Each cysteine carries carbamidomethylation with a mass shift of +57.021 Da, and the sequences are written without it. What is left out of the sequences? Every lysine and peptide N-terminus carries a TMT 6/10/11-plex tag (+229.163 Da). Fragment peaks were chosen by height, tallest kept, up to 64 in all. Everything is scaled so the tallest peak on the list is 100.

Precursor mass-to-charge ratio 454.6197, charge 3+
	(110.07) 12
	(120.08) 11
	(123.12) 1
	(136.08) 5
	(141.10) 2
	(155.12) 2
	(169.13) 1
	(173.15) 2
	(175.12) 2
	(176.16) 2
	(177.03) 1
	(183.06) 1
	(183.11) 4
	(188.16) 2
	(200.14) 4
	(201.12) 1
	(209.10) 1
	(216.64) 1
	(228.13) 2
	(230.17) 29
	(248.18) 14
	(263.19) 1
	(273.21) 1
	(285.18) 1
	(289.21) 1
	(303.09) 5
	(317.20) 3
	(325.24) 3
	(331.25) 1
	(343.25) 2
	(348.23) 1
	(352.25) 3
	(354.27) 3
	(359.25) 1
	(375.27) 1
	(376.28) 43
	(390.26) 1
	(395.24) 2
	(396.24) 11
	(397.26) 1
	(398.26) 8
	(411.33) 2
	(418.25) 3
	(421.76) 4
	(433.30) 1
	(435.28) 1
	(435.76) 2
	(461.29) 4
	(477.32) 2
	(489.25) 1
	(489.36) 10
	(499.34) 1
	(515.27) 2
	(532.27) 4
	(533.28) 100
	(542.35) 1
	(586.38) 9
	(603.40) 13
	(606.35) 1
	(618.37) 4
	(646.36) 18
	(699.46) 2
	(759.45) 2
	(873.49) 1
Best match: STDILNIK - 0.99
Chemical formula: C55[13C]8H110N12[15N]2O18
Precursor mass error: +3.0 ppm
Intensity explained: 65%
Backbone bonds with an ion: 7 of 7
Source protein: Ubiquitin-like protein, putative (PF3D7_1132000, Q8II45)
Neutral mass: 1360.837 Da
Interpreted peaks:
376.28 y_1
489.36 y_2
603.40 y_3
317.20 b_1
418.25 b_2
533.28 b_3
646.36 b_4
759.45 b_5
873.49 b_6
359.25 y_1-NH3
586.38 y_3-NH3
699.46 y_4-NH3
515.27 b_3-H2O
289.21 a_1
390.26 a_2
618.37 a_4
200.14 int LN-CO
228.13 int LN
230.17 intact tag

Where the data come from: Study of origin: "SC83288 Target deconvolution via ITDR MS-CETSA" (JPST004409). The sample is from Plasmodium falciparum. The sample: run type: fraction series; material: live cells; treatment: SC83288 dose series and vehicle (DMSO); thermal challenge temperature: 37 °C; TMT channels: 10-point SC83288 concentration range and DMSO; fraction: 8. The sample was digested using trypsin. Precursors were fragmented using HCD; instrument: Q Exactive.